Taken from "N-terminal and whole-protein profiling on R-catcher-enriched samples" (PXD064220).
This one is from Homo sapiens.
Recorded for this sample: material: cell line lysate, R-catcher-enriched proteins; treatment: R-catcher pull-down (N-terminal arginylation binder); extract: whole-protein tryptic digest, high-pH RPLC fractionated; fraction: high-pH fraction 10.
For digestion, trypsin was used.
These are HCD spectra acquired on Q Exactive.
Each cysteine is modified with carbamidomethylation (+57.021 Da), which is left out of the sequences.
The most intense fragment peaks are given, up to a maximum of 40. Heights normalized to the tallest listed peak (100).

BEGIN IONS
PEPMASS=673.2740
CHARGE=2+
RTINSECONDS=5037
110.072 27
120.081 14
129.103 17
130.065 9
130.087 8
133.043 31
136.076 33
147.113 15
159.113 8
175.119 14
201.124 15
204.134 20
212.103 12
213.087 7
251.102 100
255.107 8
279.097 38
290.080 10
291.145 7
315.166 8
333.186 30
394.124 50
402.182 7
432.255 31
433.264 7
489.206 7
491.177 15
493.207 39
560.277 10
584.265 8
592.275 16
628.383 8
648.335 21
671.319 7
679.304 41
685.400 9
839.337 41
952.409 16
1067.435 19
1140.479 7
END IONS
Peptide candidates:
1. DYDLCSVCEGK - 0.99
Modifications: only the fixed ones
Elemental formula: C54H84N14O22S2
Calculated mass: 1344.5326 Da
Precursor mass error: +0.6 ppm
Share of listed intensity explained: 64%
Backbone bonds with an ion: 8 of 10
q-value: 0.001
Source protein: Sequestosome-1 (SQSTM1, Q13501)
Protein positions: 147-157
Taxon: Homo sapiens
Measured neutral mass: 1344.533 Da
Order not fixed by the main ion series: D1-Y2, C8-E9
Fragment ions: 129.103 is y1-H2O; 130.087 is y1-NH3; 133.043 is C(cam) immonium; 136.076 is Y immonium; 147.113 is y1; 204.134 is y2; 251.102 is a2; 279.097 is b2; 290.080 is int(CE); 315.166 is y3-H2O; 394.124 is b3; 493.207 is y4; 592.275 is y5; 679.304 is y6; 839.337 is y7; 952.409 is y8; 1067.435 is y9